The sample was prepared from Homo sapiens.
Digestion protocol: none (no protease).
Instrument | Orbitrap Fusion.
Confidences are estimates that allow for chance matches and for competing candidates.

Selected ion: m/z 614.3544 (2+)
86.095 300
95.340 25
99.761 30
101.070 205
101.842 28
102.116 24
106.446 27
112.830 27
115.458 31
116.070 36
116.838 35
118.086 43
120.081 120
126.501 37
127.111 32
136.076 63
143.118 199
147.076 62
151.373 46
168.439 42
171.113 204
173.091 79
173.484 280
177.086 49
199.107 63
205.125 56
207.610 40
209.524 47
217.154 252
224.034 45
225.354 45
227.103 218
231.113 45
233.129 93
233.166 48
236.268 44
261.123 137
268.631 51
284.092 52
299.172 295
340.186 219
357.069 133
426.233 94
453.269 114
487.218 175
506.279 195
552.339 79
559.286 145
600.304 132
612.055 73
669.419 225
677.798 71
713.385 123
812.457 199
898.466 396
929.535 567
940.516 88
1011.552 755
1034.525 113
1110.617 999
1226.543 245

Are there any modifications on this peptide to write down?
The answer is no.

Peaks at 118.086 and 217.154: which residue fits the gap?
A gap of 99.068 fits valine (V), residue mass 99.068.

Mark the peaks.
118.086 y(1) +V | 217.154 y(2) +V | 669.419 y(6) | 929.535 y(8) +PY | 171.113 b(2) +GL | 299.172 b(3) +Q | 559.286 b(5) +PY | 898.466 b(8) +PEI | 1011.552 b(9) +L | 1110.617 b(10) +V | 143.118 a(2) | 199.107 int PE-CO | 227.103 int PE | 233.129 int PY-CO | 261.123 int PY | 340.186 int PEI | 453.269 int PEIL | 487.218 int PYPE | 552.339 int PEILV | 600.304 int PYPEI | 713.385 int PYPEIL | 86.095 Imm-L/I | 101.070 Imm-Q | 136.076 Imm-Y

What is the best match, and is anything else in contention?
GLQPYPEILVV (0.99)

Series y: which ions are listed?
y1, y2, y6 and y8.